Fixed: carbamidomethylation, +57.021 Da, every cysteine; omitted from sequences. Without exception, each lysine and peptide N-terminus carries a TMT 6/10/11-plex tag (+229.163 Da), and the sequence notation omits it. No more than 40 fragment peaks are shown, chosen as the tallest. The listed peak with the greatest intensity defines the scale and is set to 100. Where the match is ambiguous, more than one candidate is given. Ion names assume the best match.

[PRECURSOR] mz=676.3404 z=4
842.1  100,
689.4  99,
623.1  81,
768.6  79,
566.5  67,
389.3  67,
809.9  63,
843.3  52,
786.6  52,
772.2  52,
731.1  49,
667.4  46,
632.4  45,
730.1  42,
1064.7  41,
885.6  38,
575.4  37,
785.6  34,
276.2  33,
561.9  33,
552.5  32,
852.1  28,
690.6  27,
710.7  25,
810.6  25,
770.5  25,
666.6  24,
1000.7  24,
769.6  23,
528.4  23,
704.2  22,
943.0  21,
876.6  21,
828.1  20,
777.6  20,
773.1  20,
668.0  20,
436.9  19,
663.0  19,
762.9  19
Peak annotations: 276.2 = y2, 389.3 = y3, 436.9 = b6²⁺, 575.4 = y4, 632.4 = y5, 666.6 = b10²⁺, 689.4 = y6, 730.1 = y13²⁺, 731.1 = b11-H2O²⁺, 768.6 = b12²⁺, 777.6 = y14-H2O²⁺, 785.6 = b5, 786.6 = y14²⁺, 842.1 = b13²⁺, 852.1 = y15²⁺, 876.6 = b14-H2O²⁺, 885.6 = b14²⁺, 943.0 = b15²⁺, 1000.7 = b7, 1064.7 = b18²⁺
Peptide call: LIESLSQMLSM[+15.9949]GFSDEGGWLTR (highly likely)
PTMs: oxidation on M11
Molecular formula: C115[13C]4H189N28[15N]O38S2
Backbone bonds with an ion: 15 of 21
Observed mass: 2701.332 Da

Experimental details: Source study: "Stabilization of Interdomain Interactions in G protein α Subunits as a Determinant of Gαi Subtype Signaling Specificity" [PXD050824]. Organism: Homo sapiens. Cleavage enzyme: trypsin. Fragmentation was carried out by CID, with Orbitrap Fusion as the instrument. Fragment m/z values are accurate only to about 0.5.